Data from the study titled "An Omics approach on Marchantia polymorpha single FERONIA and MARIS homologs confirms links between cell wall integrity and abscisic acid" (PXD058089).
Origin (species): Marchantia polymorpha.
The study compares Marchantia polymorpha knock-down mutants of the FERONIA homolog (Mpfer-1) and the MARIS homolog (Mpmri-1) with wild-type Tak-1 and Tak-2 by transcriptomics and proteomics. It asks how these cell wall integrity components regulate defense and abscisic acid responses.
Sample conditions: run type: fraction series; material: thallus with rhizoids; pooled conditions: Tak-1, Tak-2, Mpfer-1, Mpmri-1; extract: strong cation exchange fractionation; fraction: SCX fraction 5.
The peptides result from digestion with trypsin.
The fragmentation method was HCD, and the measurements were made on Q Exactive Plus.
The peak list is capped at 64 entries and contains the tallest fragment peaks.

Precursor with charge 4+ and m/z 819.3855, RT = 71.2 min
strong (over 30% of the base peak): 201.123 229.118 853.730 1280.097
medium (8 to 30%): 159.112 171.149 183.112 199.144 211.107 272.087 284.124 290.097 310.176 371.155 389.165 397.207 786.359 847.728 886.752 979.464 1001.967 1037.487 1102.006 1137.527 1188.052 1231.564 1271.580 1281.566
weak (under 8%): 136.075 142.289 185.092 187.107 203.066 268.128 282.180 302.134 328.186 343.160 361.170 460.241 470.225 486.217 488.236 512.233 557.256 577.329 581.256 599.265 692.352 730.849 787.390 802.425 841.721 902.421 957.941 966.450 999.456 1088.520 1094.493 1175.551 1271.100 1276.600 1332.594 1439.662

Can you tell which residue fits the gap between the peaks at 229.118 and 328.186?
The match is valine (V): gap 99.068, residue mass 99.068.

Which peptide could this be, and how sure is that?
1) EVVSDSVPSTAEAAQDDIKTHDTADDTTLSR (confident)

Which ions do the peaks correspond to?
853.730 y24+++, 1280.097 y24++, 201.123 a2, 229.118 b2, 1037.487 y19++, 272.087 int(SDS-H2O), 1001.967 y18++, 1102.006 y20++, 290.097 int(SDS), 1231.564 y11, 310.176 b3-H2O, 1137.527 y21++, 389.165 int(VSDS), 171.149 int(VV-CO), 199.144 int(VV), 886.752 y25+++, 211.107 b2-H2O, 1188.052 y22++, 979.464 y9, 397.207 b4-H2O, 159.112 int(VS-CO), 284.124 int(VSD-H2O), 1271.580 y24-NH3++, 577.329 y5, 187.107 int(VS), 486.217 int(PSTAE), 692.352 y6, 966.450 y17++, 343.160 int(AEAA), 787.390 y14++, 203.066 int(SD), 599.265 b6-H2O, 328.186 b3, 902.421 y16++, 957.941 y17-NH3++, 302.134 int(VSD), 557.256 int(PSTAEA), 1094.493 y10, 730.849 y13++, 512.233 b5-H2O, 185.092 int(PS), 1332.594 y12

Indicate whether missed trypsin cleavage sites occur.
1 (after K19).

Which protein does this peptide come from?
Uncharacterized protein (MARPO_0081s0068, A0A2R6WKH0), residues 6889 to 6919.

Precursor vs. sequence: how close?
Theoretical m/z 819.3853; mass error +0.3 ppm.

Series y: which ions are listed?
y5, y6, y9, y10, y11, y12, y13, y14, y16, y17, y18, y19, y20, y21, y22, y24 and y25.